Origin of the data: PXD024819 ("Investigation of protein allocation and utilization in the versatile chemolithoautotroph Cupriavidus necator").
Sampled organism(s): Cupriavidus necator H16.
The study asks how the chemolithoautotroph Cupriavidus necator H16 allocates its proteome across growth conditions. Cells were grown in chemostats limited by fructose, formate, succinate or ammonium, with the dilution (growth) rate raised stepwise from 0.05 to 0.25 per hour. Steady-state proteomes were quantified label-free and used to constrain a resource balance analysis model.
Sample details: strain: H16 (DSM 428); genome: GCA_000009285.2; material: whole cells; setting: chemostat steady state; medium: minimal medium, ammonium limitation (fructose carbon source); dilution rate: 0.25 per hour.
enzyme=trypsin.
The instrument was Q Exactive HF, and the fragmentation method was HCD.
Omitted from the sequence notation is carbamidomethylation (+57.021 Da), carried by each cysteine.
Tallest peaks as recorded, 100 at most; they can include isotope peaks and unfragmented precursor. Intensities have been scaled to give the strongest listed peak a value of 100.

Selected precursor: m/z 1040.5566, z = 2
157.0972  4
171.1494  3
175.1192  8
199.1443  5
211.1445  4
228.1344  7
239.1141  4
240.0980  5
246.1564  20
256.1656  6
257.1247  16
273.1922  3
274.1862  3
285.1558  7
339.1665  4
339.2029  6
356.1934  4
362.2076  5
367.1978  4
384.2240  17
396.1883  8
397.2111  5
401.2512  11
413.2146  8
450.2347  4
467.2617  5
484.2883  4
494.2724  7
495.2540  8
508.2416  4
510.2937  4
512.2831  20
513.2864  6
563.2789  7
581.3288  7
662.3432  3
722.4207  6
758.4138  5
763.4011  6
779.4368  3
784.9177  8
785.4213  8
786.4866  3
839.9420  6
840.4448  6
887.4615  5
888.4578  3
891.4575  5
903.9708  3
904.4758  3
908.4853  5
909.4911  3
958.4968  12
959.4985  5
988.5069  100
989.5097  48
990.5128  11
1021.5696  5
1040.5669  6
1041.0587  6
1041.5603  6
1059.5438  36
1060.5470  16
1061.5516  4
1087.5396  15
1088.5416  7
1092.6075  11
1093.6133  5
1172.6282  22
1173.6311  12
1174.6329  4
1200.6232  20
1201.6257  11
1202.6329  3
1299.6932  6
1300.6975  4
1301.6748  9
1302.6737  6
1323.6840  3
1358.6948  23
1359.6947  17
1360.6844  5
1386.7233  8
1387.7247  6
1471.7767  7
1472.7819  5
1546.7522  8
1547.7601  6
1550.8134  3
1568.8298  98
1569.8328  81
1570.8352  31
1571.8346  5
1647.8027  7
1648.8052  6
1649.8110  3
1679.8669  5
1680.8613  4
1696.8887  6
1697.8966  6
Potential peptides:
1. VGVQQPLGELAPGATVTTDAR: 99%
Chemical formula: C89H150N26O31; Theoretical neutral mass: 2079.0960 Da; Matched intensity: 78%; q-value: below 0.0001; Order taken from the database: V1-G2, G13-A14, T17-D19
Fragment ions: 175.12 y1 | 246.16 y2 | 563.28 y5 | 662.34 y6 | 763.40 y7 | 891.46 y9 | 988.51 y10 | 1059.54 y11 | 1172.63 y12 | 1301.67 y13 | 1358.69 y14 | 1471.78 y15 | 1568.83 y16 | 784.92 y16^2+ | 1696.89 y17 | 157.10 b2 | 256.17 b3 | 384.22 b4 | 512.28 b5 | 722.42 b7 | 779.44 b8 | 908.49 b9 | 1021.57 b10 | 1092.61 b11 | 1550.81 y16-H2O | 1679.87 y17-NH3 | 839.94 y17-H2O^2+ | 903.97 y18-H2O^2+ | 367.20 b4-NH3 | 494.27 b5-H2O | 495.25 b5-NH3 | 484.29 a5 | 211.14 int PL | 228.13 int VQ | 257.12 int QQ | 285.16 int GVQ | 339.20 int QPL | 356.19 int VQQ | 397.21 int PLGE | 413.21 int GVQQ | 467.26 int QQPL | 510.29 int PLGEL | 581.33 int PLGELA | 513.29 b5 iso1 | 785.42 y16^2+ iso1 | 840.44 y17-H2O^2+ iso1 | 904.48 y18-H2O^2+ iso1 | 909.49 b9 iso1 | 989.51 y10 iso1 | 990.51 y10 iso2 | 1060.55 y11 iso1 | 1061.55 y11 iso2 | 1093.61 b11 iso1 | 1173.63 y12 iso1 | 1174.63 y12 iso2 | 1302.67 y13 iso1 | 1359.69 y14 iso1 | 1472.78 y15 iso1 | 1569.83 y16 iso1 | 1570.84 y16 iso2 | 1571.83 y16 iso3 | 1680.86 y17-NH3 iso1 | 1697.90 y17 iso1